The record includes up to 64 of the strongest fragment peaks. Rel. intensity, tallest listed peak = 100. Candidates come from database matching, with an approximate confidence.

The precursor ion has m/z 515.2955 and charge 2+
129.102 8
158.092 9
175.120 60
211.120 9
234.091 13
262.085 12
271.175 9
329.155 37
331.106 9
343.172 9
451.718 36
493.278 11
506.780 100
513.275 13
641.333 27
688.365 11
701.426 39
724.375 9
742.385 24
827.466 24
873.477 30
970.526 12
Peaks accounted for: 175.120 y1 +R; 701.426 y6; 873.477 y8 +GD; 329.155 b3 +RGD; 513.275 b5 +AL; 641.333 b6 +Q; 742.385 b7 +T; 158.092 y1-NH3; 271.175 y2-NH3; 724.375 b7-H2O; 506.780 p-NH3(2+)
Putative peptide: RGDALQTLR (secure)
Molecular formula: C42H76N16O14
Error: +3.6 ppm
Protein match: P-type Cu(+) transporter (BruAb1_0215, Q57FG0)
Protein positions: 429-437
Observed mass: 1028.576 Da
Residues whose order the peaks leave open: G2-D3, A4-L5

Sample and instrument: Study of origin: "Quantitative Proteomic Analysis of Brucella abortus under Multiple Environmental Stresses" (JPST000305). This sample is of Brucella abortus origin. Brucella abortus was exposed for 3 h to seven single stresses (serum, nutrient starvation, acid/heat/salt/osmotic, peroxide/nitric oxide, oxygen deficiency, iron limitation, polymyxin B) and a combined multi-stress, then compared with a control grown in tryptic soy broth. Label-free proteomics quantified the proteome changes, with two biological and two technical replicates per condition. Conditions of this sample: strain: 104-M; material: cells. The digestion used trypsin. The instrument used was Q Exactive.